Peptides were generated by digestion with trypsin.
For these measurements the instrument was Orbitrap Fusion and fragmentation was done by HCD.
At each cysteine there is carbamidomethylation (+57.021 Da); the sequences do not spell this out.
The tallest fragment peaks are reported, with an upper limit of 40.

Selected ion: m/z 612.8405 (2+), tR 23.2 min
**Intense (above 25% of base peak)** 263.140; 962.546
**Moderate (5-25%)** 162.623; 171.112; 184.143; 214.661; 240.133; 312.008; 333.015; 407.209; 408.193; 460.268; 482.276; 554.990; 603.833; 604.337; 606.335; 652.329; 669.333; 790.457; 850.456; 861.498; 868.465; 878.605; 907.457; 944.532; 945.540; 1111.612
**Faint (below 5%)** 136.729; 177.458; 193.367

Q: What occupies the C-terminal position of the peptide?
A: F, phenylalanine.

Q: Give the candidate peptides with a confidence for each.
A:
1) LGSVAKPHATPF, probability 99%

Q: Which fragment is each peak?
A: b2 at 171.112, b3-H2O at 240.133, y2 at 263.140, precursor-H2O²⁺ at 603.833, precursor-NH3²⁺ at 604.337, y6 at 669.333, b8 at 790.457, y8-H2O at 850.456, b9 at 861.498, y8 at 868.465, b10-H2O at 944.532, b10-H2O isotope at 945.540, b10 at 962.546, y11 at 1111.612